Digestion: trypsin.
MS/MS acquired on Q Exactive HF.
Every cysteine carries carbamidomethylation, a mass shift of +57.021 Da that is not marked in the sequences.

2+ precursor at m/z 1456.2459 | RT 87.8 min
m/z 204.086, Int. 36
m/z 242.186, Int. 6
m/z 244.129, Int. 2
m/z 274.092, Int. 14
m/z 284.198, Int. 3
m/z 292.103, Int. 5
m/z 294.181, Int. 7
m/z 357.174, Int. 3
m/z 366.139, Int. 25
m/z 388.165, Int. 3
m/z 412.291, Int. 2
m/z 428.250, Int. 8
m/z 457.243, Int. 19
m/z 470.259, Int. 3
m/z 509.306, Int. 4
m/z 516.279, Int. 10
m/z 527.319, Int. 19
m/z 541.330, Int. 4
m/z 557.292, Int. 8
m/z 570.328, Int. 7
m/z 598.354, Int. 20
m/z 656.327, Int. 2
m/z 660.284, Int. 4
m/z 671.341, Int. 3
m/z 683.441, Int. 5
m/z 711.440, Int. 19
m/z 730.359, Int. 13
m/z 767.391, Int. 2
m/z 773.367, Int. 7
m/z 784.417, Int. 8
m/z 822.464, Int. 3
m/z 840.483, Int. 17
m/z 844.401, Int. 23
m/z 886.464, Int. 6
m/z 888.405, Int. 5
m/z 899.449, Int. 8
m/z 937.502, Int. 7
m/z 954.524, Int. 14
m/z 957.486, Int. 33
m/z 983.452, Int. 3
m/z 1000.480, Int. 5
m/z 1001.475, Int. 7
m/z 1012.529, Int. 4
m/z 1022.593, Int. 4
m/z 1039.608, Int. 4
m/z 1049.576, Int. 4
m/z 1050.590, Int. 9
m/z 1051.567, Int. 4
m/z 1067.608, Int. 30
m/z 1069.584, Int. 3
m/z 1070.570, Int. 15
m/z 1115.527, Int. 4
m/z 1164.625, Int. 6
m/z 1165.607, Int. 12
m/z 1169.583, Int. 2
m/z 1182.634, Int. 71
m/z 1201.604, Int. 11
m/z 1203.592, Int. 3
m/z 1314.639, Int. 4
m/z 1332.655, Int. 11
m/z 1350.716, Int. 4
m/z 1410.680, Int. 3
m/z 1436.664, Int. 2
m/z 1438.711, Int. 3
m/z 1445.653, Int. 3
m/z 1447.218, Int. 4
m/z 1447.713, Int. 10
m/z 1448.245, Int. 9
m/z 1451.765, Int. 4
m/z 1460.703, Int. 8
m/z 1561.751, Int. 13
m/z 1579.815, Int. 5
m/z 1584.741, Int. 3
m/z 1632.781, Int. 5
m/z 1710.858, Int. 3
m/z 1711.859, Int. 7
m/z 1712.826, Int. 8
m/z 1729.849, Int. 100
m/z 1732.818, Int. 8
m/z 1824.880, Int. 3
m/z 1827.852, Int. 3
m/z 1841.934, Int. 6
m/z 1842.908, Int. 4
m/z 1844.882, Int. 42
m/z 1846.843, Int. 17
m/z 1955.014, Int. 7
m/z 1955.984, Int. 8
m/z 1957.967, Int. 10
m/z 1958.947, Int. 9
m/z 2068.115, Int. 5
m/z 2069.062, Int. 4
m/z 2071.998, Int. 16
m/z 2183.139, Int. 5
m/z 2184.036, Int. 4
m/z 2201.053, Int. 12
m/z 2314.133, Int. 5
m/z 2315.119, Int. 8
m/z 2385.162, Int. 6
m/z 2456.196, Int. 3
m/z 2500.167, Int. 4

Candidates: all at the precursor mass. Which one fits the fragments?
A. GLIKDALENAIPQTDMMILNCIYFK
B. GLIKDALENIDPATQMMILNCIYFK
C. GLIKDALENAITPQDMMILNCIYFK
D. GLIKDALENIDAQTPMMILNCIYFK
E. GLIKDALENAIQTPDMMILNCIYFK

GLIKDALENIDPATQMMILNCIYFK, choice B.

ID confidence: 99%
Peak annotations: 242.186 (int(IK)) | 244.129 (int(KD)) | 284.198 (b3) | 294.181 (y2) | 357.174 (int(LEN)) | 388.165 (int(LNC)) | 412.291 (b4) | 428.250 (int(IKDA)) | 457.243 (y3) | 470.259 (int(LENI)) | 509.306 (b5-H2O) | 527.319 (b5) | 570.328 (y4) | 598.354 (b6) | 660.284 (int(PATQMM)) | 683.441 (a7) | 711.440 (b7) | 730.359 (y5) | 822.464 (b8-H2O) | 840.483 (b8) | 844.401 (y6) | 937.502 (b9-NH3) | 954.524 (b9) | 957.486 (y7) | 1039.608 (a10) | 1050.590 (b10-NH3) | 1067.608 (b10) | 1070.570 (y8) | 1164.625 (b11-H2O) | 1165.607 (b11-NH3) | 1182.634 (b11) | 1201.604 (y9) | 1314.639 (y22^2) | 1332.655 (y10) | 1350.716 (b13) | 1447.218 (prec-H2O^2) | 1447.713 (prec-NH3^2) | 1451.765 (b14) | 1460.703 (y11) | 1561.751 (y12) | 1579.815 (b15) | 1632.781 (y13) | 1710.858 (b16) | 1711.859 (y14-H2O) | 1712.826 (y14-NH3) | 1729.849 (y14) | 1824.880 (b17-NH3) | 1827.852 (y15-NH3) | 1841.934 (b17) | 1844.882 (y15) | 1955.014 (b18) | 1957.967 (y16) | 2071.998 (y17) | 2184.036 (y18-NH3) | 2201.053 (y18) | 2314.133 (y19) | 2315.119 (y19 M+1) | 2385.162 (y20) | 2500.167 (y21)